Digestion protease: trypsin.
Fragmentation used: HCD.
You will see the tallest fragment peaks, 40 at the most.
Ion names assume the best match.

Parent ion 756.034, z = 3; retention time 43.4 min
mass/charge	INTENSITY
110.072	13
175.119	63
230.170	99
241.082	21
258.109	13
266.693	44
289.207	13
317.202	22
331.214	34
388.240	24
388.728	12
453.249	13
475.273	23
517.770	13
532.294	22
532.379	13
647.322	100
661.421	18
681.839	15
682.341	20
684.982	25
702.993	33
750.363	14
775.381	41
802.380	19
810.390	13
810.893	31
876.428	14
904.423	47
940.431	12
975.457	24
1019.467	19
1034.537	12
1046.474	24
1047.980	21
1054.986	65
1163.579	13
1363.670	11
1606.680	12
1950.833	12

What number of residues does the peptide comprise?
Number of residues: 16.

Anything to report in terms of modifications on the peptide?
Yes, specifically a TMT 6/10/11-plex tag on the N-terminus and a TMT 6/10/11-plex tag on K15.

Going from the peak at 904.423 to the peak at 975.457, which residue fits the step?
Subtraction gives 71.034, which matches the residue mass of alanine (A) (71.037).

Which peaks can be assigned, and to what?
  175.119 y1 +R
  532.379 y2 +K[TMT6plex]
  266.693 y2^2
  661.421 y3 +E
  331.214 y3^2
  388.728 y4^2 +D
  453.249 y5^2 +E
  1034.537 y6 +E
  517.770 y6^2
  1163.579 y7 +E
  681.839 y9^2 +AQ
  810.390 y11^2 +QE
  317.202 b1 +[TMT6plex]-S
  388.240 b2 +A
  475.273 b3 +S
  532.294 b4 +G
  647.322 b5 +D
  775.381 b6 +Q
  904.423 b7 +E
  975.457 b8 +A
  289.207 a1
  876.428 a7
  750.363 prec-NH3^3
  258.109 int. QE
  230.170 intact tag
  682.341 y9^2 13C

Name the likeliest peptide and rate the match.
[TMT6plex]-SASGDQEAQEEEDEK[TMT6plex]R [99%]